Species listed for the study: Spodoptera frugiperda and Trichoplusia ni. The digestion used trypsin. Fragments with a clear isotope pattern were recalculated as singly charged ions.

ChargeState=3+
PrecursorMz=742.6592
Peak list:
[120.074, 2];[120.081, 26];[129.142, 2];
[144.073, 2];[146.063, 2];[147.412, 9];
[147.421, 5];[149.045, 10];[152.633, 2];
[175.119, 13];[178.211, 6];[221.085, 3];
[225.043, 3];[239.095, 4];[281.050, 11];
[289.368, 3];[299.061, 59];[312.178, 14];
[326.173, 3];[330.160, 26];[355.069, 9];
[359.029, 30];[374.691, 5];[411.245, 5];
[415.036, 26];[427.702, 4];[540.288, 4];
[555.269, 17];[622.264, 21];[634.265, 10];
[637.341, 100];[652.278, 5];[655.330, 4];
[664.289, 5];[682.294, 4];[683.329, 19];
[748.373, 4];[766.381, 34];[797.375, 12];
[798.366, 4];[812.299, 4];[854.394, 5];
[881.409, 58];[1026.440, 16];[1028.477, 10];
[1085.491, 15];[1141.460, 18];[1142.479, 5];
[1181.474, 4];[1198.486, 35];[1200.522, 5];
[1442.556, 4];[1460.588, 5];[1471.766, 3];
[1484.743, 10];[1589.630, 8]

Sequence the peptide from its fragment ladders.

Precursor (3+) at m/z 742.6592: neutral mass 2224.956 Da.

y series, C-terminal residue first, counted from water plus a proton (19.018):
y1 175.119: +156.101 = R
y2 312.178: +137.059 = H
y3 411.245: +99.067 = V
y4 540.288: +129.043 = E
y5 637.341: +97.053 = P
y6 766.381: +129.040 = E
y7 881.409: +115.028 = D
y8 1028.477: +147.068 = F
y9 1085.491: +57.014 = G
y10 1200.522: +115.031 = D
Going from the last y ion to the whole peptide (MH+): 1025.44 = an open gap

b series | from N-terminus | start H+ (1.007):
b ion 330.160: +329.153 = an open gap
b ion 555.269: +225.109 = perhaps P + Q (order unknown)
b ion 683.329: +128.060 = Q
b ion 797.375: +114.046 = N
b ion 854.394: +57.019 = G
b ion 1026.440: +172.046 = perhaps D + G (order unknown)
b ion 1141.460: +115.020 = D
b ion 1198.486: +57.026 = G
b ion 1460.588: +262.102 = perhaps D + F (order unknown)
b ion 1589.630: +129.042 = E

Reading, N- to C-terminus: (329.153 Da)(225.109 Da)QNG(172.046 Da)DGFDEPEVHR (unresolved stretches are given as masses).

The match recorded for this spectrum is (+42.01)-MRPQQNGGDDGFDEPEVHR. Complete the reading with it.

329.153: (+42.01)-MR, 329.152 by calculation
225.109: PQ, 225.111 by calculation
172.046: GD, 172.048 by calculation
Peptide mass: 2224.956 Da (calculated).

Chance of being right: 0.99
Fragment ions:
* 637.341 = y5+
* 881.409 = y7+
* 1198.486 = b11+
* 766.381 = y6+
* 330.160 = b2+
* 120.081 = imm F
* 683.329 = b5+
* 1141.460 = b10+
* 555.269 = b4+
* 1026.440 = b9+
* 1085.491 = y9+
* 312.178 = y2+
* 175.119 = y1+
* 797.375 = b6+
* 1028.477 = y8+
* 1589.630 = b14+
* 1200.522 = y10+
* 854.394 = b7+
* 374.691 = y6-H2O++
* 1460.588 = b13+
* 411.245 = y3+
* 655.330 = a5+
* 1181.474 = b11-NH3+
* 427.702 = b7++
* 540.288 = y4+
* 1442.556 = b13-H2O+
* 748.373 = y6-H2O+
* 326.173 = internal-PEV
* 146.063 = a1+